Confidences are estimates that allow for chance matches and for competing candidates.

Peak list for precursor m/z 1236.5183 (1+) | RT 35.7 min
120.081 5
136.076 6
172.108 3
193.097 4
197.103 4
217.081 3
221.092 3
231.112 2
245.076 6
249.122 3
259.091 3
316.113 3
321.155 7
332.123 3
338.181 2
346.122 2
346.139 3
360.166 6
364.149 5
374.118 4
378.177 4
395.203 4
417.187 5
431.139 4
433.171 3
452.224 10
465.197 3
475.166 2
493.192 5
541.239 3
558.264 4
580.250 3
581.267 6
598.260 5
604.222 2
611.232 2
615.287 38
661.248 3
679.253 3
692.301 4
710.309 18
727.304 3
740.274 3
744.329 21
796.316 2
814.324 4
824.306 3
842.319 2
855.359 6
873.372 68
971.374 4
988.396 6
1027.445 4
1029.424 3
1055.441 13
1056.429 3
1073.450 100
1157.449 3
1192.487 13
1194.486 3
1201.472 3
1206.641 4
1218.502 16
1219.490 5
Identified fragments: y2 at 338.181, y3 at 395.203, y4 at 558.264, y5 at 615.287, y6 at 744.329, y7 at 873.372, y8 at 988.396, b2 at 249.122, b3 at 364.149, b4 at 493.192, b6 at 679.253, b7 at 842.319, b9 at 1055.441, y5-NH3 at 598.260, y6-NH3 at 727.304, y7-H2O at 855.359, y8-NH3 at 971.374, b5-H2O at 604.222, b6-H2O at 661.248, b7-H2O at 824.306, a4 at 465.197, a7 at 814.324, a9 at 1027.445, precursor-H2O at 1218.502, precursor-NH3 at 1219.490, int GY-CO at 193.097, int TD at 217.081, int GY at 221.092, int DE at 245.076, int EE at 259.091, int EEG at 316.113, int TDE at 346.122, int DEE at 374.118, int DEEG at 431.139, int TDEE at 475.166, F immonium at 120.081, Y immonium at 136.076
Sequence: FTDEEGYGRY (0.99)
Chemical formula: C55H73N13O20
Precursor mass error: +1.2 ppm
Cleavages seen: 8 of 9
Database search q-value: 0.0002
Organism: Homo sapiens
Neutral mass: 1235.511 Da
Residues whose order the peaks leave open: F1-T2

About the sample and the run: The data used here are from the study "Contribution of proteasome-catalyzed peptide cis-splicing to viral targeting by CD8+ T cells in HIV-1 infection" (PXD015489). The sample was taken from Homo sapiens. The peptides went into the measurement without being digested by a protease. The instrument was Orbitrap Fusion Lumos.